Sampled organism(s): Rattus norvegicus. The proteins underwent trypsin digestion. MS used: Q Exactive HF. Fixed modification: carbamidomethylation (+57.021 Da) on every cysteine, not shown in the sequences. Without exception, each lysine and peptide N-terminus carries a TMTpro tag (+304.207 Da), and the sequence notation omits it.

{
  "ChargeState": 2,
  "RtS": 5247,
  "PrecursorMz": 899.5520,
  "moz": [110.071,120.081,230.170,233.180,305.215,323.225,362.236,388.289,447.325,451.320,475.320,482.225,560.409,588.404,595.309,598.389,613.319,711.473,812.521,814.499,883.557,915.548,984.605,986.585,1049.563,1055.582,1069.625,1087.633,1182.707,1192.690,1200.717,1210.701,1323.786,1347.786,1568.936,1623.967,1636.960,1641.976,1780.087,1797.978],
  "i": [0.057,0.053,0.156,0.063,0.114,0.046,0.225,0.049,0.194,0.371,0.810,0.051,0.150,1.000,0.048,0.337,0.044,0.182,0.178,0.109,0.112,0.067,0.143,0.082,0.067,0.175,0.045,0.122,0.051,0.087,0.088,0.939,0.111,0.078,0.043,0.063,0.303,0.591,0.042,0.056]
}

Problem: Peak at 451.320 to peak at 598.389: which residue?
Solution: Gap of 147.069 observed, consistent with residue mass 147.068 for phenylalanine (F).

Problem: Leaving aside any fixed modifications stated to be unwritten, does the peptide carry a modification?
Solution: No, nothing to report.

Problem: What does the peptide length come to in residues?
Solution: Residue count: 11.

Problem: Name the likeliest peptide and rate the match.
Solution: GIIPETATLFK
Probability correct: 0.99
Also possible: none found

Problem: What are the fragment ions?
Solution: b3 (588.404); y8 (1210.701); b2 (475.320); y1 (451.320); y2 (598.389); b1 (362.236); a2 (447.325); y3 (711.473); y4 (812.521); a3 (560.409); y6 (984.605); b8 (1087.633); intact tag (305.215); y5 (883.557); y9 (1323.786); b5 (814.499); b9 (1200.717); y8-18 (1192.690); b7 (986.585); b10 (1347.786); b6 (915.548); Imm-F (120.081); b9-18 (1182.707); b8-18 (1069.625); internal-PETATL (613.319)

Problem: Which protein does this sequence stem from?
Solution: Phosphatidylinositol 3-kinase catalytic subunit type 3 (Pik3c3, O88763), residues 603 to 613.

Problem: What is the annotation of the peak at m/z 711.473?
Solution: At m/z 711.473 the ion is y3, which denotes the last 3 residues (LFK), charge 1+.

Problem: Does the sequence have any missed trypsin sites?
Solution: The peptide contains none.